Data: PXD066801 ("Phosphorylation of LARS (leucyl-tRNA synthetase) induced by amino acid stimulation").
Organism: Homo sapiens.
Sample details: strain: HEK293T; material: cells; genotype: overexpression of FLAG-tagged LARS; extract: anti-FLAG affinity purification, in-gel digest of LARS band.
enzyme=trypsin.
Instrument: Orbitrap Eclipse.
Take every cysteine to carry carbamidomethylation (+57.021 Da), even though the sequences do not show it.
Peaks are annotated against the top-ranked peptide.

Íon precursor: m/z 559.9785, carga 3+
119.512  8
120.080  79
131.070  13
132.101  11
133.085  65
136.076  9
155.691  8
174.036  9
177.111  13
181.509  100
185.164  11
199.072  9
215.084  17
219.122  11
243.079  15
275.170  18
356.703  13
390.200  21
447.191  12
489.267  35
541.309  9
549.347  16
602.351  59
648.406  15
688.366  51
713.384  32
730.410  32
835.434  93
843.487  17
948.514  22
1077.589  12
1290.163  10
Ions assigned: b7 at 835.434, immonium F at 120.080, y6 at 602.351, b6 at 688.366, y5 at 489.267, y7 at 730.410, y7-17 at 713.384, b8 at 948.514, y4 at 390.200, y3 at 275.170, y8 at 843.487, y7-18^2+ at 356.703
Assignment: KPVTDFFLQLVDAGK [99%]
Molecular formula: C79H124N18O22; Intensity explained: 56%; Bonds covered: 7 of 14; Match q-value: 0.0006; Order not shown by the fragments: K1-F6, A13-K15